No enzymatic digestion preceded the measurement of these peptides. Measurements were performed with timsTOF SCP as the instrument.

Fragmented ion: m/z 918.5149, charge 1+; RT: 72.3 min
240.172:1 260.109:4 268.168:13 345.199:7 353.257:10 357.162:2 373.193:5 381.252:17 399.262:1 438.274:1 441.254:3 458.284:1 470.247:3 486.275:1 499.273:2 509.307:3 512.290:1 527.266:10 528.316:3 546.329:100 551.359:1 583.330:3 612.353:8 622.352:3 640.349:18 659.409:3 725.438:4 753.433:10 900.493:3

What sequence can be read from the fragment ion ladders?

Since the precursor at m/z 918.5149 has charge 1+, its neutral mass is 917.508 Da.

The b ions, taken from the N-terminus, build up from a proton (1.007):
b 260.109: +259.102 = a gap, perhaps C + R, or M + Q
b 373.193: +113.084 = L/I
b 470.247: +97.054 = P
b 527.266: +57.019 = G
b 640.349: +113.083 = L/I
b 753.433: +113.084 = L/I
Spacing between the final b ion and MH+ minus water: 147.07 = F

Partial sequence: [259.102]LPGLLF. Mass does not tell L from I, so L stands for either.

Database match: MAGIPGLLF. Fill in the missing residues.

Gap 259.102 -> MAG (259.099)
Its calculated mass is 917.504 Da, and the precursor gives 917.508.

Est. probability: 99%
Matched peaks: 260.109 b3+ | 268.168 internal GIP | 345.199 a4+ | 373.193 b4+ | 381.252 internal IPGL | 470.247 b5+ | 499.273 a6+ | 527.266 b6+ | 546.329 y5+ | 612.353 a7+ | 622.352 b7-H2O+ | 640.349 b7+ | 659.409 y6+ | 725.438 a8+ | 753.433 b8+ | 900.493 prec-H2O+